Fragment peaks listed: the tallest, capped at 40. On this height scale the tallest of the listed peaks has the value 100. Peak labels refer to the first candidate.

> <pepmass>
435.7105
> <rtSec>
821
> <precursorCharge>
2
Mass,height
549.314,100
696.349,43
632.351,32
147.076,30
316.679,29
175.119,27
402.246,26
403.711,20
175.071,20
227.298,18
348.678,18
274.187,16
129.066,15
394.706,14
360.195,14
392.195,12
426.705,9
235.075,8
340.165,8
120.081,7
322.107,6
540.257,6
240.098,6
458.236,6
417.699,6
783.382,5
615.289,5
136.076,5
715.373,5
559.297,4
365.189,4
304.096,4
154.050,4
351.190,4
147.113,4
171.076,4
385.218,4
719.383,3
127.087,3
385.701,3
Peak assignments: 175.119 [y1], 274.187 [y2], 402.246 [y3], 549.314 [y4], 696.349 [y5], 348.678 [y5²⁺], 783.382 [y6], 392.195 [y6²⁺], 175.071 [b2], 322.107 [b3], 385.218 [y3-NH3], 632.351 [y5-CH4SO], 316.679 [y5-CH4SO²⁺], 340.165 [y5-NH3²⁺], 719.383 [y6-CH4SO], 360.195 [y6-CH4SO²⁺], 304.096 [b3-H2O], 147.076 [a2], 403.711 [precursor-CH4SO²⁺], 426.705 [precursor-H2O²⁺], 235.075 [internal-SM(ox)], 120.081 [imm. F]
Proposed sequence: SSM(ox)FQVR (0.99)
Chemical formula: C36H59N11O12S | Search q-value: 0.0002 | Precursor neutral mass: 869.406 Da | Order taken from the database: none

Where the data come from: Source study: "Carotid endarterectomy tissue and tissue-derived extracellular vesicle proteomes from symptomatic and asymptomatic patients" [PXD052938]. Taxon: Homo sapiens. Tissue was pulverised and extracted in RIPA buffer. EVs were isolated by collagenase digestion, size exclusion chromatography and density gradient ultracentrifugation. Digestion used the PreOmics iST kit (Lys-C/trypsin). Label-free LC-MS/MS was run on an Orbitrap Exploris 480. The peptides come from proteins digested with trypsin. Spectra were acquired by HCD fragmentation; the instrument was Orbitrap Exploris 480.